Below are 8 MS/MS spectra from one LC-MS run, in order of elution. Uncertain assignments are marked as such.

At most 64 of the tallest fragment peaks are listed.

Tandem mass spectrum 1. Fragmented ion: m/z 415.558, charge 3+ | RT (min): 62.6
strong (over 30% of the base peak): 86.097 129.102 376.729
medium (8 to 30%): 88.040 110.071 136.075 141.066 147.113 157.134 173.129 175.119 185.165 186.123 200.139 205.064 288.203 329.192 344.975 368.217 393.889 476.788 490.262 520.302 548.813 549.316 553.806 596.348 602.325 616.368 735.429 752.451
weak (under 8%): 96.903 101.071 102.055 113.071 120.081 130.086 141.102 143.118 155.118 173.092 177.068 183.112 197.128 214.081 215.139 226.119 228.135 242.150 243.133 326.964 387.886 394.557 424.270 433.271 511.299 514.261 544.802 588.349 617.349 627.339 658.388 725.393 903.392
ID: M[Oxidation]GSSIPGIRPGR selected as M+1
Certainty: very strong, 99%
Molecular formula: C51H90N18O16S; Theoretical neutral mass: 1242.6503 Da; Bonds covered: 7 of 11; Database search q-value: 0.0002; Observed mass: 1243.652 Da (M+1 peak)
Marked peaks: 86.097 [imm(L/I)] | 376.729 [y7++] | 175.119 [y1+] | 368.217 [y7-NH3++] | 476.788 [y9++] | 141.066 [b2-CH4SO+] | 549.316 [y11++ isotope] | 329.192 [y3+] | 735.429 [y7-NH3+] | 520.302 [y10++] | 205.064 [b2+] | 752.451 [y7+] | 548.813 [y11++] | 393.889 [precursor-CH4SO+++] | 433.271 [y8++] | 177.068 [a2+] | 511.299 [y10-H2O++]

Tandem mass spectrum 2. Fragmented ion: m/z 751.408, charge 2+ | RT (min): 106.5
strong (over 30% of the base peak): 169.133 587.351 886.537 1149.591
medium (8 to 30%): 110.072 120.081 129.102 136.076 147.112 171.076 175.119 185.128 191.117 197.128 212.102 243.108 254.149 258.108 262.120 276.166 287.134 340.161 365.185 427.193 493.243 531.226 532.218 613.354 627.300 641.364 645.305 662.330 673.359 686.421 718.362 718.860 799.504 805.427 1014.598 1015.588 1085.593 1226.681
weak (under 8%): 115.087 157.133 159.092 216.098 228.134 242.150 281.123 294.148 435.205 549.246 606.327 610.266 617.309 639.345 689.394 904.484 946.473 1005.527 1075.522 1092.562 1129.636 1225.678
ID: GVPVGSTVQAIQAM[Oxidation]K
Certainty: very strong, 99%
Molecular formula: C64H112N18O21S; Theoretical neutral mass: 1500.7970 Da; Bonds covered: 11 of 14; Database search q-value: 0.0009; Observed mass: 1500.801 Da
Marked peaks: 1149.591 [y11+] | 673.359 [y13++] | 129.102 [a2+] | 254.149 [b3+] | 493.243 [y4+] | 641.364 [y13-CH4SO++] | 1085.593 [y11-CH4SO+] | 805.427 [y7+] | 365.185 [y3+] | 147.112 [y1+] | 294.148 [y2+] | 904.484 [y8+] | 606.327 [y5+] | 1092.562 [y10+]

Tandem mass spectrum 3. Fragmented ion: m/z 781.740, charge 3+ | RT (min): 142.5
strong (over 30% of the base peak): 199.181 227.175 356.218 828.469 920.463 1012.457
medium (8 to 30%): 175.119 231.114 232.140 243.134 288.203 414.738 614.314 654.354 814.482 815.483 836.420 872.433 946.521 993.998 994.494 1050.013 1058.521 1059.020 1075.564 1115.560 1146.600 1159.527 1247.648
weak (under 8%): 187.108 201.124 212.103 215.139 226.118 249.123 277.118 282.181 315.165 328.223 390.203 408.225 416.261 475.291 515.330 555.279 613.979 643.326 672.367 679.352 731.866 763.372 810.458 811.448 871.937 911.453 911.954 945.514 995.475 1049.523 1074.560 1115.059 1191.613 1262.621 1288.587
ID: ILEFPAGTVEVNEDPGETIRR selected as M+1
Certainty: strong, 90%
Molecular formula: C102H164N28O35; Theoretical neutral mass: 2341.1914 Da; Bonds covered: 9 of 20; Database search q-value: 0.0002; Observed mass: 2342.198 Da (M+1 peak)
Marked peaks: 828.469 [y7+] | 199.181 [a2+] | 920.463 [y17++] | 227.175 [b2+] | 356.218 [b3+] | 1059.020 [y19++ isotope] | 414.738 [y7++] | 994.494 [y18++ isotope] | 1058.521 [y19++] | 654.354 [internal-PGETIR] | 175.119 [y1+] | 993.998 [y18++] | 243.134 [internal-LE] | 836.420 [y15++] | 1050.013 [y19-NH3++] | 872.433 [y16++ isotope] | 1115.560 [y20++ isotope] | 390.203 [internal-LEF] | 555.279 [internal-PAGTVE] | 249.123 [internal-EF-CO] | 911.954 [y17-NH3++] | 871.937 [y16++] | 1049.523 [y19-H2O++] | 215.139 [internal-TI] | 277.118 [internal-EF] | 201.124 [internal-TV] | 1115.059 [y20++] | 810.458 [y7-H2O+] | 911.453 [y17-H2O++] | 226.118 [internal-PAG] | 328.223 [a3+] | 643.326 [y11++]

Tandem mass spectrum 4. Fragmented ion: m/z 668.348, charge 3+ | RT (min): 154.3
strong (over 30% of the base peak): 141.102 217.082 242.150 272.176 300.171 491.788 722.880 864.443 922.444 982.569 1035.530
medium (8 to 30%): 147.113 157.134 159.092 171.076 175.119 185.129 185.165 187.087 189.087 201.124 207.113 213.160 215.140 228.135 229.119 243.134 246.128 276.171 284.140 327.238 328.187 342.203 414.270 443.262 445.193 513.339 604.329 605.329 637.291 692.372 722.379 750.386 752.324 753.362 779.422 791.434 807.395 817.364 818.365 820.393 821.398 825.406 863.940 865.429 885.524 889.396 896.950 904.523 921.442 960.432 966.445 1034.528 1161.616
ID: no peptide assigned
Observed mass: 2002.022 Da

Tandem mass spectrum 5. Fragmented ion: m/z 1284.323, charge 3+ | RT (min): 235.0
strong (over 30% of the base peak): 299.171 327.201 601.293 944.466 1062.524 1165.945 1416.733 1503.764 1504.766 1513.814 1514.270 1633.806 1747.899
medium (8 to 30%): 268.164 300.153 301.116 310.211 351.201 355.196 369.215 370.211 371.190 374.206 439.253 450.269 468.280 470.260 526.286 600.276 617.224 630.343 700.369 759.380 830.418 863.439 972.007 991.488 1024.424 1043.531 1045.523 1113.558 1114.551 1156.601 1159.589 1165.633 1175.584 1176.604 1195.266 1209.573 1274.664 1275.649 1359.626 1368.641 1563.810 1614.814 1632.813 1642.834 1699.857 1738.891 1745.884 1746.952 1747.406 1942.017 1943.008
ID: AEVAVMVYQALVQDNNFP[Oxidation]VIESPYLVNAEATDVPK selected as M+1
Certainty: very strong, 99%
Molecular formula: C173H269N41O56S; Theoretical neutral mass: 3848.9183 Da; Bonds covered: 18 of 34; Observed mass: 3849.947 Da (M+1 peak)
Marked peaks: 1416.733 [y13+] | 601.293 [b6+] | 944.466 [y9+] | 1504.766 [y14+ isotope] | 1503.764 [y14+] | 327.201 [internal-LVN] | 1062.524 [b10+] | 1633.806 [y15+ isotope] | 1632.813 [y15+] | 371.190 [b4+] | 700.369 [b7+] | 1043.531 [y10+] | 630.343 [y6+] | 470.260 [b5+] | 300.153 [b3+] | 759.380 [y7+] | 830.418 [y8+] | 991.488 [b9+] | 1274.664 [b12+] | 863.439 [b8+] | 374.206 [internal-PYL] | 1156.601 [y11+]

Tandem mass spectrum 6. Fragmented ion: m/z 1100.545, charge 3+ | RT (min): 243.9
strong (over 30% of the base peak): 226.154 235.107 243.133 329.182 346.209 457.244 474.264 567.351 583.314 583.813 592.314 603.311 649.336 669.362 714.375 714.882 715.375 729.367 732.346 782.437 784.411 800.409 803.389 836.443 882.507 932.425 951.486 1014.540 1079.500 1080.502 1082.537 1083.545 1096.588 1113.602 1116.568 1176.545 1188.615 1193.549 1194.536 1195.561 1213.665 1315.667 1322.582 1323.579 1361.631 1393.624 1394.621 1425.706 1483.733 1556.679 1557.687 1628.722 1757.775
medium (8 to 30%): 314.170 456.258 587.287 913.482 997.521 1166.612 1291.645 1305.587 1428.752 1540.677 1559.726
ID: TNPKEVLSQVSMLLEAYAENFEAEEQQAK selected as M+3
Certainty: very strong, 99%
Molecular formula: C143H226N36O51S; Theoretical neutral mass: 3295.5918 Da; Bonds covered: 17 of 28; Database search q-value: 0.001; Observed mass: 3298.613 Da (M+3 peak)
Marked peaks: 1394.621 [y12+ isotope] | 803.389 [y7+] | 1557.687 [y13+ isotope] | 1323.579 [y11+ isotope] | 235.107 [internal-AY] | 1393.624 [y12+] | 1322.582 [y11+] | 603.311 [y5+] | 1193.549 [y10+] | 932.425 [y8+] | 732.346 [y6+] | 583.813 [b11-NH3++] | 1080.502 [y9+ isotope] | 649.336 [b12-NH3++] | 1096.588 [b10+] | 782.437 [b7+] | 346.209 [y3+] | 583.314 [b11-H2O++] | 567.351 [internal-PKEVL] | 1079.500 [y9+] | 474.264 [y4+] | 1556.679 [y13+] | 669.362 [b6+] | 1483.733 [y26-H2O++] | 243.133 [internal-LE] | 714.882 [b13++ isotope] | 226.154 [internal-PK] | 457.244 [y4-NH3+] | 714.375 [b13++] | 329.182 [y3-NH3+] | 592.314 [b11++] | 997.521 [b9+] | 1166.612 [b11-NH3+] | 314.170 [internal-LEA] | 456.258 [y4-H2O+]

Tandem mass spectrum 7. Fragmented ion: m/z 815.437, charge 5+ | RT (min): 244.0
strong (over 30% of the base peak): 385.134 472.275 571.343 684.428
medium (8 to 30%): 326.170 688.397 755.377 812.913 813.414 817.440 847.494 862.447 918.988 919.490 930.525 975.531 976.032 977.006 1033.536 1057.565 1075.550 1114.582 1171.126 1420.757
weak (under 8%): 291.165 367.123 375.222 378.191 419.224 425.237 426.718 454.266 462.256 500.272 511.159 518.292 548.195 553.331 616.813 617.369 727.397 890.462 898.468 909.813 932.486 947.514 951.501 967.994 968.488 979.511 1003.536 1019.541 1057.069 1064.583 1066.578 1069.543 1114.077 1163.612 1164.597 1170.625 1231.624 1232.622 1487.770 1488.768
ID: AAIRDNNPVLFFEHVLLYNLKEELPDGDYIVPLDK selected as M+3
Certainty: strong, 95%
Molecular formula: C189H289N45O55; Theoretical neutral mass: 4069.1201 Da; Bonds covered: 19 of 34; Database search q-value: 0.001; Observed mass: 4072.149 Da (M+3 peak)
Marked peaks: 472.275 [y4+] | 571.343 [y5+] | 385.134 [internal-PDGD] | 684.428 [y6+] | 755.377 [b7+] | 976.032 [b17++ isotope] | 919.490 [b16++ isotope] | 1171.126 [b20++ isotope] | 326.170 [internal-LPD] | 1114.582 [b19++ isotope] | 1057.565 [b18++ isotope] | 862.447 [b15++] | 813.414 [b14++ isotope] | 847.494 [y7+] | 918.988 [b16++] | 975.531 [b17++] | 812.913 [b14++] | 500.272 [internal-LKEE] | 1232.622 [y11+ isotope] | 426.718 [b8++] | 1231.624 [y11+] | 553.331 [y5-H2O+] | 454.266 [y4-H2O+] | 951.501 [b9+] | 1170.625 [b20++] | 375.222 [y3+] | 1057.069 [b18++] | 1488.768 [b13+ isotope] | 1114.077 [b19++] | 1487.770 [b13+] | 1064.583 [b10+] | 979.511 [y17++] | 1019.541 [y9+] | 425.237 [internal-VPLD] | 548.195 [internal-PDGDY] | 378.191 [b7++]

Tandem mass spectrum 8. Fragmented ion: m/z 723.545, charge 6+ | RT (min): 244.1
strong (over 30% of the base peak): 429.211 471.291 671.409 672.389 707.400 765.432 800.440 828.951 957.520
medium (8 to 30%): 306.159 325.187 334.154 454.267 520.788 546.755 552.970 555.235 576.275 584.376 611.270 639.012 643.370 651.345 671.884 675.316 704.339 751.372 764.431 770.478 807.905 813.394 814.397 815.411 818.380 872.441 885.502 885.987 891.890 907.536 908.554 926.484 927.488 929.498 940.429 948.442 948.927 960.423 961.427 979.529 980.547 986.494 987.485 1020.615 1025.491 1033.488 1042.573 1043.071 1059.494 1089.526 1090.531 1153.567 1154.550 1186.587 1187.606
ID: LEWFQNVESMMNHHLAGLLGLGSLGWAGHQIHVSLPINK selected as M+2
Certainty: very strong, 99%
Molecular formula: C197H301N55O52S2; Theoretical neutral mass: 4333.2041 Da; Bonds covered: 21 of 38; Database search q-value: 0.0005; Observed mass: 4335.226 Da (M+2 peak)
Marked peaks: 471.291 [y4+] | 828.951 [y15++] | 707.400 [y13++] | 671.409 [y6+] | 957.520 [y18++] | 672.389 [y12++ isotope] | 429.211 [b3+] | 800.440 [y14++] | 306.159 [internal-WF-CO] | 1043.071 [y20++ isotope] | 671.884 [y12++] | 818.380 [b6+] | 907.536 [y8+] | 1042.573 [y20++] | 770.478 [y7+] | 334.154 [internal-WF] | 1154.550 [b20++] | 704.339 [b5+] | 325.187 [internal-PIN] | 576.275 [b4+] | 980.547 [y28+++] | 885.502 [y16++] | 948.927 [b15++] | 552.970 [y15+++] | 584.376 [y5+] | 643.370 [y11++] | 1020.615 [y9+] | 454.267 [y8++]

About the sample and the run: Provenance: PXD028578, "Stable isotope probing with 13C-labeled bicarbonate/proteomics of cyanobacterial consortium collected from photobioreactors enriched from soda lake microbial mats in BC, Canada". Recorded for this sample: organism: cyanobacterial consortium (Candidatus Phormidium alkaliphilum with heterotrophic bacteria); material: cell pellet; treatment: 13C-bicarbonate (2% 13C); setting: stirred photobioreactor, 16:8 h light:dark. Proteolysis: trypsin. The instrument in this experiment was Q Exactive; ions were fragmented by HCD.